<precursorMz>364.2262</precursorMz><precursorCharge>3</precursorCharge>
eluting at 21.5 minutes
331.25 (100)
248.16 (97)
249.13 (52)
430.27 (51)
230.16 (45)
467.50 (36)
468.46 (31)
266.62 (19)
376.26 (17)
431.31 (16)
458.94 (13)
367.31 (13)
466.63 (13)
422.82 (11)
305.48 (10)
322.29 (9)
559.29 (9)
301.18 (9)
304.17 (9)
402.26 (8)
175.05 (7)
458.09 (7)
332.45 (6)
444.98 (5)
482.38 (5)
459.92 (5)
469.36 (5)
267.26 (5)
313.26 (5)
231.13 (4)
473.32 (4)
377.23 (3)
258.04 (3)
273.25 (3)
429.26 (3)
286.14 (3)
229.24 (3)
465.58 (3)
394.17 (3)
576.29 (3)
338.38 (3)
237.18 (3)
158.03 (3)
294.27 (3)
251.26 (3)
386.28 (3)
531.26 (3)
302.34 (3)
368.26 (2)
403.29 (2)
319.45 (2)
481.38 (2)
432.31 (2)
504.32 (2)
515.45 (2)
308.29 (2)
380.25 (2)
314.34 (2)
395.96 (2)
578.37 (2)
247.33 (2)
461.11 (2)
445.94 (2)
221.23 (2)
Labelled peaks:
175.05,y1
230.16,y3++
322.29,y5-H2O++
331.25,y2 or b1
402.26,a2
430.27,b2
431.31,b2 isotope
458.94,b6++
531.26,b3
What it could be:
#1 [TMT6plex]-TVTTQRR (less likely, 30%)
Measured neutral mass: 1089.657 Da

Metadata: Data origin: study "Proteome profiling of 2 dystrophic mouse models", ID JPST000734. The sample was taken from Mus musculus. The sample: strain: C57BL/6 background; material: tibialis anterior muscle; health: mixed: healthy and Duchenne muscular dystrophy models; time: 80 weeks of age; multiplexed genotypes: wild type, mdx, mdx52 (3 mice each). The protease used was trypsin. MS instrument: Q Exactive | fragmentation: CID. Fragments were measured at unit resolution, so match them within 0.5 m/z.